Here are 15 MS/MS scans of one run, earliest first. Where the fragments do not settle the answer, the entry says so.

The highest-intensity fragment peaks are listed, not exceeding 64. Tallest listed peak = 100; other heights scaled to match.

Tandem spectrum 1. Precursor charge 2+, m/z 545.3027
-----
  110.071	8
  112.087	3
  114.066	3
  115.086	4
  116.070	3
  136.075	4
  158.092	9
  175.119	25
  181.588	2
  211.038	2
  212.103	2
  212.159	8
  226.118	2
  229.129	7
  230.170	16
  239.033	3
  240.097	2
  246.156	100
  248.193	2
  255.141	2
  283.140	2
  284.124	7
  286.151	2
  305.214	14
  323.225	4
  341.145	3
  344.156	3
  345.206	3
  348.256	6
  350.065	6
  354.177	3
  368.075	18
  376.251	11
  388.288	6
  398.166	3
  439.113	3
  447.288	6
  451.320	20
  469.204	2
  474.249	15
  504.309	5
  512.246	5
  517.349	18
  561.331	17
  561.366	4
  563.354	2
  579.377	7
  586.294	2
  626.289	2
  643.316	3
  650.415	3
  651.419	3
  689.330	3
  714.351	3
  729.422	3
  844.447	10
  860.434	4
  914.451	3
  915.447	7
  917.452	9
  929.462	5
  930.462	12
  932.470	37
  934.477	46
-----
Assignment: [TMTpro]-AAGGPADAR (confidence 99%)
Chemical formula: C39[13C]7H77N13[15N]2O15
Backbone bonds with an ion: 7 of 8
Residues the ladder does not order: P5-A6
Peak annotations:
ion	m/z
R-NH3 immonium	112.09
y1-NH3	158.09
y1	175.12
GGP internal	212.10
GPA internal	226.12
y2-NH3	229.13
y2	246.16
AGGP internal	283.14
PAD internal	284.12
whole tag	305.21
GPAD internal	341.15
y3-NH3	344.16
a1	348.26
b1	376.25
b2	447.29
b3	504.31
y5-NH3	512.25
b4	561.33
y6	586.29
y7-NH3	626.29
y7	643.32
y8	714.35
b6	729.42
b7	844.45

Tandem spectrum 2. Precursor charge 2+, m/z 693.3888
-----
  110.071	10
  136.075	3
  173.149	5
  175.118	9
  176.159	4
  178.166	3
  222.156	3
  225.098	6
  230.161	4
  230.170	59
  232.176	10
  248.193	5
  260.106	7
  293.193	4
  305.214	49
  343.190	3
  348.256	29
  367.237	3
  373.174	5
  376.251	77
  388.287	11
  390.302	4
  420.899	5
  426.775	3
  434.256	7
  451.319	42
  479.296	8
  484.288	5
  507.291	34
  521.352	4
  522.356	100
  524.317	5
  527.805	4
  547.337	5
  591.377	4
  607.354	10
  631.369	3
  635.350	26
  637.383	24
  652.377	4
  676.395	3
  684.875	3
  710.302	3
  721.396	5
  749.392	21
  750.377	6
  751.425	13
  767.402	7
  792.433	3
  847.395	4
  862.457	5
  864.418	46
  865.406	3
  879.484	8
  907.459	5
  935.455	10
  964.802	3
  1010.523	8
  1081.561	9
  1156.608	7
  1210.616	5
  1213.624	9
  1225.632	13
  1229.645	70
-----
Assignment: [TMTpro]-AMQNN[Deamidated]AK[TMTpro] (confidence 99%)
Chemical formula: C46[13C]14H102N12[15N]4O18S
Backbone bonds with an ion: 6 of 6
Residues the ladder does not order: none
Peak annotations:
ion	m/z
MQ internal	260.11
whole tag	305.21
a1	348.26
b1	376.25
y1	451.32
a2	479.30
b2	507.29
y2	522.36
a3	607.35
b3	635.35
y3	637.38
p-NH3 2+	684.88
a4	721.40
b4	749.39
y4	751.43
b5-NH3	847.40
y5-NH3	862.46
b5	864.42
y5	879.48
a6	907.46
b6	935.46
y6	1010.52

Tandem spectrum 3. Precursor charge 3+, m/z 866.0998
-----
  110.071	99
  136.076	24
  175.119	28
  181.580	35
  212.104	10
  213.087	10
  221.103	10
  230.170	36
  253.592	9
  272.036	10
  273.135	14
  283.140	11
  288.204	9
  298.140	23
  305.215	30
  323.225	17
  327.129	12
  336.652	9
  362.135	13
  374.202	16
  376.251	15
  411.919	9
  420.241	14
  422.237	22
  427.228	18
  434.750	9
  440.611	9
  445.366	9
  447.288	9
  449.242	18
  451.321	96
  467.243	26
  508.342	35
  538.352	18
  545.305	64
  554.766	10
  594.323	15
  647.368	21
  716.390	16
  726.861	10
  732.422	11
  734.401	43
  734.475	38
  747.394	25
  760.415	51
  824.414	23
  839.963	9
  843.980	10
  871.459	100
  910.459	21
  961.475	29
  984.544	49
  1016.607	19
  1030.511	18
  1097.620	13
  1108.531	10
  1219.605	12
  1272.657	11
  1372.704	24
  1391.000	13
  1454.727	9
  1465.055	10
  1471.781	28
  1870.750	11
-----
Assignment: [TMTpro]-AAM[Oxidation]TEHYVTQLELQDLQER isolated at M+1 (confidence 85%) or other (confidence 15%)
Chemical formula: C105[13C]7H180N28[15N]2O38S
Backbone bonds with an ion: 11 of 18
Residues the ladder does not order: T4-E5, T9-Q10, E12-D15, L16-E18
Peak annotations:
ion	m/z
H immonium	110.07
Y immonium	136.08
y1	175.12
whole tag	305.22
b1	376.25
b2	447.29
y4	545.31
b3	594.32
b10 2+	726.86
b5-CH4SO	760.42
b5	824.41
b6	961.48
y8	1030.51
y11	1372.70
y12	1471.78

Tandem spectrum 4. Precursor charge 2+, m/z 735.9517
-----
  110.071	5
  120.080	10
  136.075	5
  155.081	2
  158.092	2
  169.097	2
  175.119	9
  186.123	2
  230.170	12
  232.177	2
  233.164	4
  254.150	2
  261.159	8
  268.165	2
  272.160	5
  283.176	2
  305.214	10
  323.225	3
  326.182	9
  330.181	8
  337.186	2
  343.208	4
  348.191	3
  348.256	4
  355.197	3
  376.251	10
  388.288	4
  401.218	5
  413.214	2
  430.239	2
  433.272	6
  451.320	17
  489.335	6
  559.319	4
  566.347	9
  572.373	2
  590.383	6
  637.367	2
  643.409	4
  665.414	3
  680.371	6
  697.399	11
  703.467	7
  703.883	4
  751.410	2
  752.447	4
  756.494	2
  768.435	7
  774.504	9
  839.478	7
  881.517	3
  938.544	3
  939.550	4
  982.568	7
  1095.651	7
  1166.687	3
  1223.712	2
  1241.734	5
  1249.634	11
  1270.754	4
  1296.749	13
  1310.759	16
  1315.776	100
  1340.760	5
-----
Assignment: [TMTpro]-ALTLAPGLSPAR (confidence 99%)
Chemical formula: C60[13C]7H116N16[15N]2O18
Backbone bonds with an ion: 8 of 11
Residues the ladder does not order: P6-L8, P10-A11
Peak annotations:
ion	m/z
y1-NH3	158.09
y1	175.12
PGL internal	268.17
whole tag	305.21
y3-NH3	326.18
y3	343.21
a1	348.26
PGLS internal	355.20
b1	376.25
y4-NH3	413.21
y4	430.24
b2	489.34
b3-H2O	572.37
b3	590.38
y7-NH3	680.37
y7	697.40
b4	703.47
y8-NH3	751.41
b5-H2O	756.49
y8	768.44
b5	774.50
y9	881.52
y10	982.57
y11	1095.65

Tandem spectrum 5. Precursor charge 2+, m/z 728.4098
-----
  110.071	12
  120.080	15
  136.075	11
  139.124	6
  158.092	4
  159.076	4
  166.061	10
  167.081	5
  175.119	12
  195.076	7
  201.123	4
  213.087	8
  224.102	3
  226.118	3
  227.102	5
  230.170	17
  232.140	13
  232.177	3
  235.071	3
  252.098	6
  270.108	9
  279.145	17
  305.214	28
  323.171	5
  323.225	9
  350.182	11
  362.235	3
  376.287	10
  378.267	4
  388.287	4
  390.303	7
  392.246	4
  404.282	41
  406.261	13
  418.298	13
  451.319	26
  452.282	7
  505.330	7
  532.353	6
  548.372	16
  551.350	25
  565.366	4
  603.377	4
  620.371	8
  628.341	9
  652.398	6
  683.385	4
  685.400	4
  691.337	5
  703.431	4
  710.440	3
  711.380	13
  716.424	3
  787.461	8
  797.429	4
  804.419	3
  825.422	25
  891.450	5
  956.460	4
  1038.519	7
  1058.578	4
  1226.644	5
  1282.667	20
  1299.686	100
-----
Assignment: [TMTpro]-LFSIGSSVEGR (confidence 90%)
Chemical formula: C58[13C]7H107N15[15N]2O20
Backbone bonds with an ion: 6 of 10
Residues the ladder does not order: G5-E9
Peak annotations:
ion	m/z
F immonium	120.08
y1-NH3	158.09
y1	175.12
y2	232.14
whole tag	305.21
a1	390.30
b1	418.30
b2	565.37
b3	652.40
y7	691.34
y8	804.42
y9	891.45
y10	1038.52

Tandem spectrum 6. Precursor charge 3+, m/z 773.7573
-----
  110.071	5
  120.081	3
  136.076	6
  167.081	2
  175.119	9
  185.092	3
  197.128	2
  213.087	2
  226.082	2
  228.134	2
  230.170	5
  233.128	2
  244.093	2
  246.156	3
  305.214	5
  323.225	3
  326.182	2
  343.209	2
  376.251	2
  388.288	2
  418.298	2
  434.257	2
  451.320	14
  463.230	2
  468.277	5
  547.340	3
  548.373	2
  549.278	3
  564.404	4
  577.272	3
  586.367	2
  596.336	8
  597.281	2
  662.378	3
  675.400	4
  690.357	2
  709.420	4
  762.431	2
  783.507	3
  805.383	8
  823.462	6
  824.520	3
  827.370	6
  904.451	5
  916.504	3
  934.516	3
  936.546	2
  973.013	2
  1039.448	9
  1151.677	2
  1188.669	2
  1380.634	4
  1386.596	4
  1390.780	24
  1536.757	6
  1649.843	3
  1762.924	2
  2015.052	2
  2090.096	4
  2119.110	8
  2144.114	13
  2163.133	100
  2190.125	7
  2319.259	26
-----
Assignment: [TMTpro]-AAASGPASASAPAAEILLTPAR and a sodium ion in place of a proton (+21.982 Da), position not fixed by the fragments (confidence 40%) or other (confidence 60%)
Peak annotations:
ion	m/z
y1	175.12
y2	246.16
whole tag	305.21
y3-NH3	326.18
y3	343.21
b1	376.25
b5	662.38
y7	783.51
b15	1536.76
b16	1649.84
b17	1762.92
p	2319.26

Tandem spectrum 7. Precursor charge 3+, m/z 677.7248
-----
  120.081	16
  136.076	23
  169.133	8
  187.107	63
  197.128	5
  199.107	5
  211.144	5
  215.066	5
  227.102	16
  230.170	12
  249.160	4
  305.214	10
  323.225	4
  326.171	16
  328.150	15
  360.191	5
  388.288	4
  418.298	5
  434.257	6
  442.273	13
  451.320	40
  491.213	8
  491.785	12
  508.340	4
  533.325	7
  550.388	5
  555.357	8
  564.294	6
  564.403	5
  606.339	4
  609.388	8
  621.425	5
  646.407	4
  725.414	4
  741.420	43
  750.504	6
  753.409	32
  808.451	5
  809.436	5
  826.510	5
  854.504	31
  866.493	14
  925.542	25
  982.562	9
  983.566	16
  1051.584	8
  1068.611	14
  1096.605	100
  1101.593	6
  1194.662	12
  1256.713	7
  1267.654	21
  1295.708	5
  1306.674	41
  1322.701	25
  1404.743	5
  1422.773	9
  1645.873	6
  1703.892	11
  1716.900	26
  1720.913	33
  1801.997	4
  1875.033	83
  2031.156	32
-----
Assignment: [TMTpro]-EVLELGQVLDTGK[TMTpro] with a sodium ion in place of a proton (+21.982 Da) (unlocalised) (confidence 40%) or [TMTpro]-EVALM[Oxidation]VQERFGK[TMTpro] (confidence 10%) or other (confidence 50%)
The fragments do not clearly separate these candidates.
Peak annotations for the first candidate:
ion	m/z
whole tag	305.21
b1	434.26
y1	451.32
y2	508.34
b2	533.33
y3	609.39
b3	646.41
y9	1256.71
b10	1422.77
p	2031.16

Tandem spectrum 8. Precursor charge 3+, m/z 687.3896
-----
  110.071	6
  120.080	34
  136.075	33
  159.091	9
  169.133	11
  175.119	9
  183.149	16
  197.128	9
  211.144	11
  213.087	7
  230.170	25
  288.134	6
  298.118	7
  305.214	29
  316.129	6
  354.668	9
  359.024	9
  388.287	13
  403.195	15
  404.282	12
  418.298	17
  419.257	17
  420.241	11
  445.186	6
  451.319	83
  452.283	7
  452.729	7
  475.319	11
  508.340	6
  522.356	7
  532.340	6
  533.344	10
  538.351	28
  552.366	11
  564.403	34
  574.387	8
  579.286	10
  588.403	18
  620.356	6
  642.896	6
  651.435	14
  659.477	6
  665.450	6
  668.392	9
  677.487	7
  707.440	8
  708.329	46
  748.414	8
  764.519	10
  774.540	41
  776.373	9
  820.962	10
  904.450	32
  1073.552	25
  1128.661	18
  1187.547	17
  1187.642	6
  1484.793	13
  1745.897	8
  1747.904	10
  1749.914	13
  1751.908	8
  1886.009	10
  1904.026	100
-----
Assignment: [TMTpro]-DSPGDFLELPIVK[TMTpro], carrying a sodium ion in place of a proton (+21.982 Da) at an undetermined site (confidence 25%) or other (confidence 75%)
Peak annotations:
ion	m/z
F immonium	120.08
whole tag	305.21
b1	420.24
y1	451.32
y8 2+	642.90
b5	776.37
y12 2+	820.96
b8	1187.55

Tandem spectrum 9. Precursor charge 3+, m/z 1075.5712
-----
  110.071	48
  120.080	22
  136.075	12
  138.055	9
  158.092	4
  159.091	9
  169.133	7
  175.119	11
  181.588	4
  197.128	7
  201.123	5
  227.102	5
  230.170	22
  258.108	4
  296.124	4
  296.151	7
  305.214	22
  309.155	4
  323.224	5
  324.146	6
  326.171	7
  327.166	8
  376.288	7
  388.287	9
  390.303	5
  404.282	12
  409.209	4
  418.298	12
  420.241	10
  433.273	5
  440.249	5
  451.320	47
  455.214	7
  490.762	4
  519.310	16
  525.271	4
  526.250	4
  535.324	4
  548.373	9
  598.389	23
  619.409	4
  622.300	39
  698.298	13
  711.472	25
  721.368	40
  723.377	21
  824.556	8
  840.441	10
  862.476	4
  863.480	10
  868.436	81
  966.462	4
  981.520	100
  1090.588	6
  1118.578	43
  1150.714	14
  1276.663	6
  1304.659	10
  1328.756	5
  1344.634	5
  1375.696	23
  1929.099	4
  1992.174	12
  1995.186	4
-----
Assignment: [TMTpro]-DSDVFLHWAPVEEAGDPTQILFK[TMTpro] isolated at M+2 (confidence 99%)
Chemical formula: C137[13C]14H226N30[15N]4O43
Backbone bonds with an ion: 13 of 22
Residues the ladder does not order: S2-D3, P10-D16, P17-Q19
Peak annotations:
ion	m/z
H immonium	110.07
F immonium	120.08
W immonium	159.09
PV-CO internal	169.13
PV internal	197.13
EAG internal	258.11
HW-CO internal	296.15
whole tag	305.21
PTQ-H2O internal	309.16
HW internal	324.15
PVE internal	326.17
PTQ internal	327.17
b1	420.24
PTQI internal	440.25
y1	451.32
PVEE internal	455.21
PVEEA internal	526.25
y2	598.39
b3	622.30
y3	711.47
b4	721.37
y4	824.56
a5	840.44
b5	868.44
b6	981.52
a7	1090.59
b7	1118.58
y7	1150.71
a8	1276.66
b8	1304.66
b9	1375.70

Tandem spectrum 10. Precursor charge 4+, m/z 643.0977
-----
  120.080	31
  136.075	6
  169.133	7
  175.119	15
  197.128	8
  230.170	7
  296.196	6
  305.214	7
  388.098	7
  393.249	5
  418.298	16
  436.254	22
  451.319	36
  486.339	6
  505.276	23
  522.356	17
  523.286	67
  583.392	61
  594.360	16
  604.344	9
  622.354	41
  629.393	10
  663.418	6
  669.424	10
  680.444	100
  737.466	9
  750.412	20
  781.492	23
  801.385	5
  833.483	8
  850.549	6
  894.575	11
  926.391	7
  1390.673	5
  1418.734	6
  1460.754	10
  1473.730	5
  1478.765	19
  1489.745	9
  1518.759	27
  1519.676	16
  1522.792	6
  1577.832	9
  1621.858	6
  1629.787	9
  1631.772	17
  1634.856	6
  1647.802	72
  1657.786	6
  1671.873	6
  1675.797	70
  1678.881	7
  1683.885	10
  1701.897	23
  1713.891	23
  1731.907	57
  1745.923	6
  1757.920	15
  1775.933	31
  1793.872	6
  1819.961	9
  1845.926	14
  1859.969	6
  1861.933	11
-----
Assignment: [TMTpro]-MSVQPTVSLGGFEITPPVVLR with a calcium ion in place of two protons (+37.947 Da); the site is not settled (confidence 90%)
Peak annotations:
ion	m/z
F immonium	120.08
PV-CO internal	169.13
y1	175.12
PV internal	197.13
PVV internal	296.20
whole tag	305.21
PPVV internal	393.25
b1	436.25
y4	486.34
b2-H2O	505.28
b2	523.29
y5	583.39
a3	594.36
b3-H2O	604.34
b3	622.35
y6-NH3	663.42
y6	680.44
b4	750.41
y7	781.49
y8	894.58
y13-NH3	1418.73
y14	1522.79
y15	1621.86
a13	1647.80
b13-H2O	1657.79
b13	1675.80
y17	1819.96

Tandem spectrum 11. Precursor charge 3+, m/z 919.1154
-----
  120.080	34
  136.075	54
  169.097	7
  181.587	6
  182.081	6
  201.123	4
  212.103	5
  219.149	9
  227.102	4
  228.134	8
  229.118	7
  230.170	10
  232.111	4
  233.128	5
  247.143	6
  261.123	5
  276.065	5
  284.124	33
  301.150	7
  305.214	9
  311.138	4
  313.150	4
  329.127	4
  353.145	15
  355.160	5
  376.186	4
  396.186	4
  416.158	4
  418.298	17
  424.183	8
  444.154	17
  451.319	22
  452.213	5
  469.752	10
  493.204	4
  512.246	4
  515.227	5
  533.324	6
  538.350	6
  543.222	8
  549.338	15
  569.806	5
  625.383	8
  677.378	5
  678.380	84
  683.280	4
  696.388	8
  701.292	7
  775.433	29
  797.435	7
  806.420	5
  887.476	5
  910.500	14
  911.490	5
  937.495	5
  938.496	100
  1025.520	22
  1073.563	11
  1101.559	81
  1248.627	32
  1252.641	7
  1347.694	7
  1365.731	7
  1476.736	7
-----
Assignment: [TMTpro]-LMEPYYFVEVQAPADC[Carbamidomethyl]VSAVY (confidence 99%)
Chemical formula: C121[13C]7H188N24[15N]2O37S2
Backbone bonds with an ion: 10 of 20
Residues the ladder does not order: V10-V20
Peak annotations:
ion	m/z
F immonium	120.08
Y immonium	136.08
AP internal	169.10
y1	182.08
VE-CO internal	201.12
FV-CO internal	219.15
EP internal	227.10
VQ internal	228.13
VE internal	229.12
PY-CO internal	233.13
FV internal	247.14
PY internal	261.12
DC[Carbamidomethyl] internal	276.07
PAD internal	284.12
whole tag	305.21
YF internal	311.14
APAD internal	355.16
FVE internal	376.19
b1	418.30
PYY internal	424.18
PADC[Carbamidomethyl] internal	444.15
PADC[Carbamidomethyl]V internal	543.22
b2	549.34
b3	678.38
b4	775.43
a5	910.50
b5	938.50
a6	1073.56
b6	1101.56
b7	1248.63
b8	1347.69
b9	1476.74

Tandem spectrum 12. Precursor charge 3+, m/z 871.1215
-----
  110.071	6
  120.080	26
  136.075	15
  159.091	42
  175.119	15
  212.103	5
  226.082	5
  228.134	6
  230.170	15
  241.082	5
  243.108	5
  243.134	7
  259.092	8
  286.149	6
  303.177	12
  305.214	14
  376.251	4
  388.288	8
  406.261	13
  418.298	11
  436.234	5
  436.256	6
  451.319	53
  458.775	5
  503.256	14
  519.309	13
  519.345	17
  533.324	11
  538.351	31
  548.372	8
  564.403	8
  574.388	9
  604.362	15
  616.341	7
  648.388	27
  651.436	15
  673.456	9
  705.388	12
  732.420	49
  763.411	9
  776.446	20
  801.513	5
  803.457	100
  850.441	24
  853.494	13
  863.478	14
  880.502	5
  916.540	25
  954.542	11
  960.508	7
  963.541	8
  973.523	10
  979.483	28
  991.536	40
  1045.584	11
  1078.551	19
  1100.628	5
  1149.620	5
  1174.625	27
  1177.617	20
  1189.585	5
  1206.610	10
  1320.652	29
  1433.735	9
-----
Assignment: [TMTpro]-TLEQSQWLNQVESFIAEQR isolated at M+1 (confidence 99%)
Chemical formula: C109[13C]7H181N29[15N]2O37
Backbone bonds with an ion: 17 of 18
Residues the ladder does not order: A16-E17
Peak annotations:
ion	m/z
F immonium	120.08
W immonium	159.09
y1	175.12
LN internal	228.13
NQ internal	243.11
LE internal	243.13
y2-NH3	286.15
y2	303.18
whole tag	305.21
b1	406.26
y4	503.26
b2	519.35
y5	616.34
b3	648.39
y6	763.41
b4	776.45
y7	850.44
b5	863.48
a6	963.54
b6-H2O	973.52
y8	979.48
b6	991.54
y9	1078.55
a7	1149.62
b7	1177.62
y10-NH3	1189.59
y10	1206.61
y11	1320.65
y12	1433.74

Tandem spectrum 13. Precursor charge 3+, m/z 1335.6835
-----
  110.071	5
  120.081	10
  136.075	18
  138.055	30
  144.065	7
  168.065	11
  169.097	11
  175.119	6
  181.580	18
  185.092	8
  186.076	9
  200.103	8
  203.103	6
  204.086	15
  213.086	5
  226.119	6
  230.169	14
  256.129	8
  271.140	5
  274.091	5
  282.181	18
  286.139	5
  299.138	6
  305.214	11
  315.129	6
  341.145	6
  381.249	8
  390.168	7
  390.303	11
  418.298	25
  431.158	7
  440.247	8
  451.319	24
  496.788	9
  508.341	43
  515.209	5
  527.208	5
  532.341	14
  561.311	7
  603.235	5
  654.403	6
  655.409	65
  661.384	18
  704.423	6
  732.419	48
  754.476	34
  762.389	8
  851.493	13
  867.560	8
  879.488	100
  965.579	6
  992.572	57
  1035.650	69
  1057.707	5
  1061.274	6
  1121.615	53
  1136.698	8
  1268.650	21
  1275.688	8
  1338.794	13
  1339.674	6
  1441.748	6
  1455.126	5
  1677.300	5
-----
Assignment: [TMTpro]-INEAFIEM[Oxidation]ATTEDAQAAVDYYTTTPALVFGK[TMTpro] (confidence 99%)
Chemical formula: C168[13C]14H280N36[15N]4O58S
Backbone bonds with an ion: 16 of 30
Residues the ladder does not order: A9-Y21, P25-A26
Peak annotations:
ion	m/z
F immonium	120.08
Y immonium	136.08
PA internal	169.10
TT-H2O internal	185.09
AQ internal	200.10
TT internal	203.10
AQA internal	271.14
PAL internal	282.18
AVD internal	286.14
whole tag	305.21
NEA internal	315.13
PALV internal	381.25
IEM[Oxidation] internal	390.17
a1	390.30
b1	418.30
y1	451.32
y2	508.34
b2	532.34
y3	655.41
b3	661.38
a4	704.42
b4	732.42
y4	754.48
a5	851.49
y5	867.56
b5	879.49
b6	992.57
y7	1035.65
b7	1121.62
y8	1136.70
b8	1268.65
b9-CH4SO	1275.69
y10	1338.79

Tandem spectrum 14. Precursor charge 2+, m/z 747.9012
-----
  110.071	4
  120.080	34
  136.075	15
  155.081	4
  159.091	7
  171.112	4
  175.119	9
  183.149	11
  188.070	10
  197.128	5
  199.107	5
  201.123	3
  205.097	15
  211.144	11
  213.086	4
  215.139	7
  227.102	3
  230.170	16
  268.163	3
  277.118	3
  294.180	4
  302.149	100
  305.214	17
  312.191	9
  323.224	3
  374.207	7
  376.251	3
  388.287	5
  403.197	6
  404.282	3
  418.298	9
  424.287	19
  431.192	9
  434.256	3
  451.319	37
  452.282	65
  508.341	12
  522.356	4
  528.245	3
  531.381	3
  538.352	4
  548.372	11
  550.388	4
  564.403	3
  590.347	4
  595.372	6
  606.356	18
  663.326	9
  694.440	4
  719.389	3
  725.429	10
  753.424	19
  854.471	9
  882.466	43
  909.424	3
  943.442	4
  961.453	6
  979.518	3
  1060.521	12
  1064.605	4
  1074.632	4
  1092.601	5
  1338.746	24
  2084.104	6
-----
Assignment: [TMTpro]-FPGFEPLTPW (confidence 99%)
Chemical formula: C69[13C]7H104N12[15N]2O17
Backbone bonds with an ion: 8 of 9
Residues the ladder does not order: P2-G3
Peak annotations:
ion	m/z
F immonium	120.08
PG internal	155.08
W immonium	159.09
TP-CO internal	171.11
PL-CO internal	183.15
LT-H2O internal	197.13
TP internal	199.11
y1	205.10
PL internal	211.14
LT internal	215.14
EP internal	227.10
FE internal	277.12
PLT-H2O internal	294.18
y2	302.15
whole tag	305.21
PLT internal	312.19
y3	403.20
a1	424.29
PGFE internal	431.19
b1	452.28
PGFEP internal	528.25
b3	606.36
a4	725.43
b4	753.42
a5	854.47
b5	882.47
b6	979.52
a7	1064.61
b7	1092.60

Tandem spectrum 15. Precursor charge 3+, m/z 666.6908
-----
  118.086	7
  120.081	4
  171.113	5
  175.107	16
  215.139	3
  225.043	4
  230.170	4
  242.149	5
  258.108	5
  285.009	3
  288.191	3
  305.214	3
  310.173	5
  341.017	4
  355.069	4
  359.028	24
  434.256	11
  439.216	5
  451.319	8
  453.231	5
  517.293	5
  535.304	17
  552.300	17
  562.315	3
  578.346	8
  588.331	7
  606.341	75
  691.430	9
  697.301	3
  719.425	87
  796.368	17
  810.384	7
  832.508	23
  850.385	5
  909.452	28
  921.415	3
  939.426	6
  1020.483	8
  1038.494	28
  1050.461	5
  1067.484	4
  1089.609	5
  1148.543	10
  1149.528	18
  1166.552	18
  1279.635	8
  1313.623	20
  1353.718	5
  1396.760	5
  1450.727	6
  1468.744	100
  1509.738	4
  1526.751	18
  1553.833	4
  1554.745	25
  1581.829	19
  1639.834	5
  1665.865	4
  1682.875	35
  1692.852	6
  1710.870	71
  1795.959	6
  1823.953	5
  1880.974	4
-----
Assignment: [TMTpro]-ETALLQELEDLELGV with a sodium ion in place of a proton (+21.982 Da) (unlocalised) (confidence 90%)
Peak annotations:
ion	m/z
y1	118.09
LG internal	171.11
y2	175.11
LQ internal	242.15
QE internal	258.11
y3	288.19
whole tag	305.21
b1	434.26
b2-H2O	517.29
b2	535.30
a3	578.35
b3-H2O	588.33
b3	606.34
a4	691.43
b4	719.43
y7	796.37
b5	832.51
y8	909.45
y9-H2O	1020.48
y9	1038.49
b7	1089.61
y10-H2O	1148.54
y10-NH3	1149.53
y10	1166.55
y11	1279.64
b9	1353.72
b10-H2O	1450.73
b10	1468.74
a11	1553.83
b11	1581.83
a12	1682.88
b12-H2O	1692.85
b12	1710.87
a13	1795.96
b13	1823.95
b14	1880.97

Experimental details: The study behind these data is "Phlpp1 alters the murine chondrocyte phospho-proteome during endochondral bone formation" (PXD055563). Species sampled: Mus musculus. Conditions of this sample: material: chondrocytes; extract: total protein (unenriched); fraction: 04. The proteins had been digested by trypsin. Instrument: Orbitrap Fusion Lumos.